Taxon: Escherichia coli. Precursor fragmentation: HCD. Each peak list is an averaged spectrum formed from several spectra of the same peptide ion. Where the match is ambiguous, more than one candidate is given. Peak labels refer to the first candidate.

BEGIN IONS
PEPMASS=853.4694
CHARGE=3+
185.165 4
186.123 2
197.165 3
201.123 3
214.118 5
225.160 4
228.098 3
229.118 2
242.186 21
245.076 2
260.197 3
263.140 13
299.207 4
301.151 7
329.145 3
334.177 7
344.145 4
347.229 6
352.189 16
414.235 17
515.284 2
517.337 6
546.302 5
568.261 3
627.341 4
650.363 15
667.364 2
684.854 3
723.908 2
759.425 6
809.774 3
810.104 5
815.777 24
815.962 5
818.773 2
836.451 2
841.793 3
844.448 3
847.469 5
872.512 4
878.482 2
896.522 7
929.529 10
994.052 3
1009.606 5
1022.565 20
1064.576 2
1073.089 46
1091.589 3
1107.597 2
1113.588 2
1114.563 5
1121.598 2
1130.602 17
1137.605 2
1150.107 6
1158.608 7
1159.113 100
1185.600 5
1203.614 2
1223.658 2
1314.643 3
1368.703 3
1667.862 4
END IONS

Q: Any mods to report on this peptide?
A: Yes, it carries deamidation on N4.

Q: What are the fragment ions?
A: internal KG 186.123; internal LD-CO 201.123; internal NV 214.118; b2-NH3 225.160; internal LD 229.118; b2 242.186; internal VY 263.140; b3 299.207; internal KGN(deam) 301.151; internal DNV 329.145; b4 414.235; b5 515.284; y9++ 546.302; y5 650.363; y11++ 667.364; y12++ 723.908; y13++ 759.425; y22+++ 815.777; y14++ 815.962; precursor-H2O+++ 847.469; y15++ 872.512; y7 878.482; y16++ 929.529; y17++ 994.052; y18++ 1022.565; y19-NH3++ 1064.576; y19++ 1073.089; y9 1091.589; y20-H2O++ 1121.598; y20++ 1130.602; y21-H2O++ 1150.107; y21++ 1159.113; y10-NH3 1203.614

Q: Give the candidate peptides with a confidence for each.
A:
1) LKGN(deam)TGENLLALLEGRLDNVVYR	99%